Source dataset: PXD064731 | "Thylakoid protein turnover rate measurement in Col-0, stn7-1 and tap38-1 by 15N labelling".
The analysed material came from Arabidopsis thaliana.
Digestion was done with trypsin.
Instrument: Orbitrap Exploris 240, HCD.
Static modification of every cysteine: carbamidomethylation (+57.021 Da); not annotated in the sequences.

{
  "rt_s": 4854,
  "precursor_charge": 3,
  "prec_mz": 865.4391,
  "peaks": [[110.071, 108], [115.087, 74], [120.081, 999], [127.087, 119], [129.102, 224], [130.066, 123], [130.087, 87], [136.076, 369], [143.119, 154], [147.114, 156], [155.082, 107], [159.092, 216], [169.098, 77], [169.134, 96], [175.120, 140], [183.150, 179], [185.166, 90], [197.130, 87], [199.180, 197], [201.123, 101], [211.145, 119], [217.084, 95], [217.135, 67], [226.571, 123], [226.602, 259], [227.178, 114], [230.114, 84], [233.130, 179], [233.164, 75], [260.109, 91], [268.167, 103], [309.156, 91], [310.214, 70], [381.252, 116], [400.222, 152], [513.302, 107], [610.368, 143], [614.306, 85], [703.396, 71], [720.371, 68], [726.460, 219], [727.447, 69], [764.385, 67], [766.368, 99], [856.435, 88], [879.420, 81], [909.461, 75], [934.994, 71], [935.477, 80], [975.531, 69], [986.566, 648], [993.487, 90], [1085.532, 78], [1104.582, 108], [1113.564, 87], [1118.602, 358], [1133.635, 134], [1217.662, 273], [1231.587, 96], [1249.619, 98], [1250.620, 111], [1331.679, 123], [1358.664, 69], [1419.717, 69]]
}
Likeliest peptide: LIEEELETNCTEFPYPDLLIR, probability 90%
Chemical formula: C116H180N26O39S
Precursor mass error: +12.8 ppm
Backbone bonds with an ion: 7 of 20
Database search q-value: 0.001
Protein match: Dehydrodolichyl diphosphate synthase 2 (At5g58770, Q56Y11)
Protein positions: 236-256
Observed mass: 2593.295 Da
Interpreted peaks:
- imm(F), 120.08
- imm(Y), 136.08
- y1, 175.12
- a2, 199.18
- b2, 227.18
- b5, 614.31
- y6, 726.46
- b7, 856.44
- y8, 986.57
- y9, 1133.64